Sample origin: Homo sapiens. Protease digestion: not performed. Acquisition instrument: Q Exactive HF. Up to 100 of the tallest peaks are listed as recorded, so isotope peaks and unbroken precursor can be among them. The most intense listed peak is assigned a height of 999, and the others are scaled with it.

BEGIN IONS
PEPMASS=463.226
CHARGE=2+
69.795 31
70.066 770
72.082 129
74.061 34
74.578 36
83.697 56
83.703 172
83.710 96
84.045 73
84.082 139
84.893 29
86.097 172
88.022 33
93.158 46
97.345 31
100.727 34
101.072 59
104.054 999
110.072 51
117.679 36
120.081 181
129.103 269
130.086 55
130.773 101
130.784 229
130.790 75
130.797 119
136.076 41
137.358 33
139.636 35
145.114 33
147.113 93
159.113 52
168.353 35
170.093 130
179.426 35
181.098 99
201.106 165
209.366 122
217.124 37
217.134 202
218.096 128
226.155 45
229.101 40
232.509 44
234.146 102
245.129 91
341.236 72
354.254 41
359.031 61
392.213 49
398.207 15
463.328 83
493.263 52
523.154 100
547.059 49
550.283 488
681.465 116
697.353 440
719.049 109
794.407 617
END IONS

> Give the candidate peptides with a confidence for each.
MPFGTGTSK [confident]

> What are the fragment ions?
{"70.066": "imm(P)", "74.061": "imm(T)", "84.082": "imm(K-NH3)", "104.054": "imm(M)", "120.081": "imm(F)", "129.103": "y1-H2O", "130.086": "y1-NH3", "147.113": "y1", "201.106": "a2", "217.134": "internal-PF-CO", "229.101": "b2", "234.146": "y2", "245.129": "internal-PF", "392.213": "y4", "493.263": "y5", "550.283": "y6", "697.353": "y7", "794.407": "y8"}

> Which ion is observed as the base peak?
What appears at m/z 104.054 is imm(M), namely the immonium ion of methionine.

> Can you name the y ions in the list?
y1, y2, y4, y5, y6, y7 and y8.

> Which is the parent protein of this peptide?
Cytochrome P450 7B1 (CYP7B1, O75881), residues 440 to 448.

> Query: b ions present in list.
b2.